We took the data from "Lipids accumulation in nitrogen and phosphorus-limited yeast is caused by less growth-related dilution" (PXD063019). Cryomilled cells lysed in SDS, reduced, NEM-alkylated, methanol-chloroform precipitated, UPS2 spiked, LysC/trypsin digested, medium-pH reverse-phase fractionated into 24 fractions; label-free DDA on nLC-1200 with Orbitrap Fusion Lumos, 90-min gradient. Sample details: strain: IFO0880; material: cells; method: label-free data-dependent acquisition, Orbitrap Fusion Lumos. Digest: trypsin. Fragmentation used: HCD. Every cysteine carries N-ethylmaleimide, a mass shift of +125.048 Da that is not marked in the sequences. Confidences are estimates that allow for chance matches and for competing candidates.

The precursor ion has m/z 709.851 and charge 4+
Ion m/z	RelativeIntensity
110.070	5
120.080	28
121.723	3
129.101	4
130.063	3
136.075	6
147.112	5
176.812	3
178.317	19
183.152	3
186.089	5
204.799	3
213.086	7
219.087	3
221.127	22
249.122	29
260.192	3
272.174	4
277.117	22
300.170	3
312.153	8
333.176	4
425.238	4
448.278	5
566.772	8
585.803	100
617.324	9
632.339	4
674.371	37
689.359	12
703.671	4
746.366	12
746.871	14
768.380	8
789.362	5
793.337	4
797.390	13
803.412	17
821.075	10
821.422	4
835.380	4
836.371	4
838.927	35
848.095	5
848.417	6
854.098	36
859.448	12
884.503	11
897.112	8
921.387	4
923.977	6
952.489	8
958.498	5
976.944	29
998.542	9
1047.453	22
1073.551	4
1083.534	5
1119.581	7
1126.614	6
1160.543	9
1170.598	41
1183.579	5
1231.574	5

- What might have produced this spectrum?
  FEVASHDFGGIAIDNHQNPLPESTLK, near certain

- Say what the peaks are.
  110.070 Imm-H, 120.080 Imm-F, 129.101 y1-18, 147.112 y1, 249.122 a2, 277.117 b2, 448.278 y4, 632.339 y11^2+, 674.371 y6, 689.359 y12^2+, 746.871 y13^2+, 768.380 y21^3+, 797.390 y22^3+, 803.412 y14^2+, 821.075 y23^3+, 838.927 y15^2+, 854.098 y24^3+, 884.503 y8, 897.112 y25^3+, 923.977 y17^2+, 952.489 y18^2+, 976.944 b18^2+, 998.542 y9, 1047.453 b10, 1083.534 y20^2+, 1126.614 y10, 1160.543 b11, 1231.574 b12